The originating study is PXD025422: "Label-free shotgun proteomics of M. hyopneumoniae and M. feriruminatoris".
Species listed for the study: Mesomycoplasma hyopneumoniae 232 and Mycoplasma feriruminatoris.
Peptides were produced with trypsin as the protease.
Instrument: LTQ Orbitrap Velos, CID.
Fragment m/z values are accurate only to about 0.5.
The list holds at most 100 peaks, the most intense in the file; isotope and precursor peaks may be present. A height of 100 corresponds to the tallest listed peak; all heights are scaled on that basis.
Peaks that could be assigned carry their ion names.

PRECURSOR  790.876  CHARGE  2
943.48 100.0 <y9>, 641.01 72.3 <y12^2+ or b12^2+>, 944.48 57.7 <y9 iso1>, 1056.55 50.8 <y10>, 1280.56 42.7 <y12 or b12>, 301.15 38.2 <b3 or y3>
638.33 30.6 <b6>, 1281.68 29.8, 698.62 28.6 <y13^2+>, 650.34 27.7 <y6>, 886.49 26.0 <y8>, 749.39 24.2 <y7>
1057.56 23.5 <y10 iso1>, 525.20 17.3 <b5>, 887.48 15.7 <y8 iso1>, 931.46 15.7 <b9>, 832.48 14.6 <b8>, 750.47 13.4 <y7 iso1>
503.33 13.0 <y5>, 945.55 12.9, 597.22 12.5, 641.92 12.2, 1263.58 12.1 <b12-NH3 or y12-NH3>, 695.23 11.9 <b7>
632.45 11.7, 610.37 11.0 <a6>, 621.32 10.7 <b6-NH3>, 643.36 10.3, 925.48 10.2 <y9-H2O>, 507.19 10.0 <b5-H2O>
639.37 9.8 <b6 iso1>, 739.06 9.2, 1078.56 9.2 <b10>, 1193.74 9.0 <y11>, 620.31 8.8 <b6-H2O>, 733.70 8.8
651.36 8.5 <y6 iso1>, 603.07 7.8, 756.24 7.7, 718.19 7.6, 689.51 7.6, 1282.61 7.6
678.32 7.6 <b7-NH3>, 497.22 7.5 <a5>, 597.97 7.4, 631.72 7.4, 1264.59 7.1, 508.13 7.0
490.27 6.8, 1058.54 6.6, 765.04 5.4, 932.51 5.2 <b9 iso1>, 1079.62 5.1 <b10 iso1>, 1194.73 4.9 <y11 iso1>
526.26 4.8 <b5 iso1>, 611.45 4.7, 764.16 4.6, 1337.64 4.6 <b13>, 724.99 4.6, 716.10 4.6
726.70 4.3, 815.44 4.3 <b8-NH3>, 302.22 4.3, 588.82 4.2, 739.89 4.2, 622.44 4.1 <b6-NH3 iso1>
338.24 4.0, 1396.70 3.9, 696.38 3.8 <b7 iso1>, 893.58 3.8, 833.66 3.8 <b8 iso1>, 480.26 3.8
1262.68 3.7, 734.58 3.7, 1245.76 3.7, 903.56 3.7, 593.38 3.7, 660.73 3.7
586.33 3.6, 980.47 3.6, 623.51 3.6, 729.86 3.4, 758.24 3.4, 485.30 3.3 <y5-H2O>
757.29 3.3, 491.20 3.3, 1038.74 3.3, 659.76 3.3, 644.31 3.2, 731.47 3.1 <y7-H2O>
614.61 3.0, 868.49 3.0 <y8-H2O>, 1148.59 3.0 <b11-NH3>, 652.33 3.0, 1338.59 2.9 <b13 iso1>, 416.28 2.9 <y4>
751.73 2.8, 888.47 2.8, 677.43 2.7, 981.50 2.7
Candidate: NADSHLGHVFSDGPK
Conf.: very high
Elemental formula: C68H101N21O23
Monoisotopic mass: 1579.7379 Da
Source protein: peptide-methionine (R)-S-oxide reductase (pmsR, Q600B0)
Position in protein: 93-107
Taxon: Mesomycoplasma hyopneumoniae